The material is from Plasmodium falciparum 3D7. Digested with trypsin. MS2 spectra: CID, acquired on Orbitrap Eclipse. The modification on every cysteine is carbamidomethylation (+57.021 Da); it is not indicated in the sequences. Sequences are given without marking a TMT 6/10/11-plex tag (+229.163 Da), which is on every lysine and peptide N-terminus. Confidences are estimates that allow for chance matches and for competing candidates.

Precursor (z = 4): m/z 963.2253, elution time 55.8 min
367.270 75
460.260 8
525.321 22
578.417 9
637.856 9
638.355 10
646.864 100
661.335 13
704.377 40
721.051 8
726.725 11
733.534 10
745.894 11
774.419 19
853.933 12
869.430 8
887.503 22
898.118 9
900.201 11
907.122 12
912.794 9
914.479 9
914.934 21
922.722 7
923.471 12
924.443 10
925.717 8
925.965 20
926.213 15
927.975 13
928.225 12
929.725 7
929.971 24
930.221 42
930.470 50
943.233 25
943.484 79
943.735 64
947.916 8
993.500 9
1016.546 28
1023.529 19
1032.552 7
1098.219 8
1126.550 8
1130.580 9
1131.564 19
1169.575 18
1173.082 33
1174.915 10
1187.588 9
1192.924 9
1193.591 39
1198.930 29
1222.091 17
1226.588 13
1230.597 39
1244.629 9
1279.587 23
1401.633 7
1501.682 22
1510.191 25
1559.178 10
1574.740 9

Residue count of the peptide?
Peptide length = 25 residues.

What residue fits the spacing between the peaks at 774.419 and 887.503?
A gap of 113.084 fits leucine or isoleucine (L/I), residue mass 113.084.

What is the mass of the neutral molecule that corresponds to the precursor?
That works out to 3848.872 Da: (m/z − 1.00728) × 4.

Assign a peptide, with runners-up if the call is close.
TENSLLENNSNENKSET[Phospho]DNENSDKK 0.90; else TENSLLENNSNENKS[Phospho]ETDNENSDKK 0.05
The fragments leave the site open.

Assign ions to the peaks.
{"367.270": "y2^2", "460.260": "b2", "525.321": "y5^2", "637.856": "y7-18^2", "638.355": "y7-17^2", "646.864": "y7^2", "661.335": "b4", "704.377": "y8^2", "733.534": "y2", "745.894": "y9-98^2", "774.419": "b5", "853.933": "y11-98^2", "869.430": "y16^3", "887.503": "b6", "1016.546": "b7", "1023.529": "b14^2", "1032.552": "y12-98^2", "1130.580": "b8", "1131.564": "b16^2", "1173.082": "b17-98^2", "1230.597": "b18-98^2", "1244.629": "b9", "1279.587": "b18^2", "1510.191": "b23-98^2", "1559.178": "b23^2", "1574.740": "b12"}

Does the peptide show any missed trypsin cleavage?
2; cleavage was missed after K14 and K24.